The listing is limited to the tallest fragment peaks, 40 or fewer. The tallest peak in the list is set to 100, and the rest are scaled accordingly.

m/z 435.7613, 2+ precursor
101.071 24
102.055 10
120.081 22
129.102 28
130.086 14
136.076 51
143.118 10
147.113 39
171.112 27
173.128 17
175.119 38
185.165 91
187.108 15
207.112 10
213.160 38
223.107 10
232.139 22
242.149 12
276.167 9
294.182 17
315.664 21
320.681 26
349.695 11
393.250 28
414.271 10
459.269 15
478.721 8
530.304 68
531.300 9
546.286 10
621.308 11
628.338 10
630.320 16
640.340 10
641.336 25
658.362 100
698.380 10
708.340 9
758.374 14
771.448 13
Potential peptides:
- VLQANIGR [99%]
Modified residues: none; Elemental formula: C37H67N13O11; Monoisotopic mass: 869.5083 Da; Precursor mass error: -0.3 ppm; Intensity explained: 52%; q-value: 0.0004; From protein: CCR4-NOT transcription complex subunit 1-like (AXG93_4421s1330, A0A176WFJ4); Location: 625-632; Species: Marchantia polymorpha; Order not fixed by the main ion series: N5-I6
Peaks accounted for:
- 658.362: y6
- 185.165: a2
- 530.304: y5
- 175.119: y1
- 213.160: b2
- 171.112: internal IG
- 641.336: y6-NH3
- 101.071: Q immonium
- 232.139: y2
- 459.269: y4
- 771.448: y7
- 242.149: internal LQ
- 143.118: internal IG-CO

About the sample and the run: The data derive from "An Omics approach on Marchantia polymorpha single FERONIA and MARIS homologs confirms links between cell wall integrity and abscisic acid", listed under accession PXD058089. Species of origin: Marchantia polymorpha. Experimental condition: run type: fraction series; material: thallus with rhizoids; pooled conditions: Tak-1, Tak-2, Mpfer-1, Mpmri-1; extract: strong cation exchange fractionation; fraction: SCX fraction 5. The digestion used trypsin. Measured on Q Exactive Plus (HCD).